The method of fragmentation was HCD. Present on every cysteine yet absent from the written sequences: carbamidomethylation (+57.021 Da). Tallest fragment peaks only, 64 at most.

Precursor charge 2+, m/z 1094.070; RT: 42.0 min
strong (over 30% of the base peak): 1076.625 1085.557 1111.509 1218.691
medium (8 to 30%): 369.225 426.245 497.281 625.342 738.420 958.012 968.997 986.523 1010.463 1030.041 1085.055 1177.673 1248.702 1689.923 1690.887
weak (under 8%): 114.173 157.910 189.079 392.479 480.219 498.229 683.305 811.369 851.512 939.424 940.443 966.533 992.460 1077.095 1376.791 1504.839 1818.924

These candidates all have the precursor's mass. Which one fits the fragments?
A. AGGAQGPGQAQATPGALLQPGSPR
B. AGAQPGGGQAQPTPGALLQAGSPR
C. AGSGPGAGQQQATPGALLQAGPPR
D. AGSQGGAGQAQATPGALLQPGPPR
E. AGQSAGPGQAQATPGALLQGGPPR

Option C.

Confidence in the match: 0.99
Marked peaks:
y3+ 369.225
y4+ 426.245
b7-H2O+ 480.219
y5+ 497.281
b7+ 498.229
y6+ 625.342
b9+ 683.305
y7+ 738.420
b10+ 811.369
y8+ 851.512
b11+ 939.424
y20++ 958.012
y21++ 986.523
b12-H2O+ 992.460
b12+ 1010.463
y22++ 1030.041
y11+ 1076.625
precursor-H2O++ 1085.055
precursor-NH3++ 1085.557
b13+ 1111.509
y12+ 1177.673
y13+ 1248.702
y14+ 1376.791
y15+ 1504.839
y17+ 1689.923
b21+ 1818.924